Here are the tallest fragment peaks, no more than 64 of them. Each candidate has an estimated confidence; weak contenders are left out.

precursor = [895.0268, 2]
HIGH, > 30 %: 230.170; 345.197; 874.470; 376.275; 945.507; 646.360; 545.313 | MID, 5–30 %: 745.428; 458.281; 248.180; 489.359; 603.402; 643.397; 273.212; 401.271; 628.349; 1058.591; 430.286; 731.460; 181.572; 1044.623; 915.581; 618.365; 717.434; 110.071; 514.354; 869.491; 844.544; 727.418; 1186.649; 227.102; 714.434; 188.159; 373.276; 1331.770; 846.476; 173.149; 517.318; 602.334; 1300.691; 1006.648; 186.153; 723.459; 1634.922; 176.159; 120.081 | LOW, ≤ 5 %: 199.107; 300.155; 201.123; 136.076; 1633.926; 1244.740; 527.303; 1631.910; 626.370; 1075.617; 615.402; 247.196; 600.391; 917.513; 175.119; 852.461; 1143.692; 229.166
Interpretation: (tmt)-DLSTVEALQNLK(tmt) 0.99
Chemical formula: C73[13C]8H139N17[15N]2O25 | Calculated mass: 1788.0399 Da | Share of listed intensity explained: 73% | Bonds covered: 11 of 11 | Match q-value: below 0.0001 | Taxon: Mus musculus | Residues whose order the peaks leave open: none
Peak labels: 201.123 (int(LS)) | 230.170 (tag ion) | 300.155 (int(VEA)) | 345.197 (b1) | 376.275 (y1) | 430.286 (a2) | 458.281 (b2) | 489.359 (y2) | 517.318 (a3) | 527.303 (b3-H2O) | 545.313 (b3) | 603.402 (y3) | 618.365 (a4) | 628.349 (b4-H2O) | 646.360 (b4) | 714.434 (y4-NH3) | 717.434 (a5) | 727.418 (b5-H2O) | 731.460 (y4) | 745.428 (b5) | 844.544 (y5) | 846.476 (a6) | 874.470 (b6) | 915.581 (y6) | 917.513 (a7) | 945.507 (b7) | 1044.623 (y7) | 1058.591 (b8) | 1143.692 (y8) | 1186.649 (b9) | 1244.740 (y9) | 1300.691 (b10) | 1331.770 (y10)

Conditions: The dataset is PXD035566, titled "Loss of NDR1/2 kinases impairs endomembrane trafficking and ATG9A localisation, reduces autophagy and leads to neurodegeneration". In terms of species, the sample is from Mus musculus. Proteolysis: trypsin. Recorded with HCD fragmentation (instrument: Orbitrap Eclipse).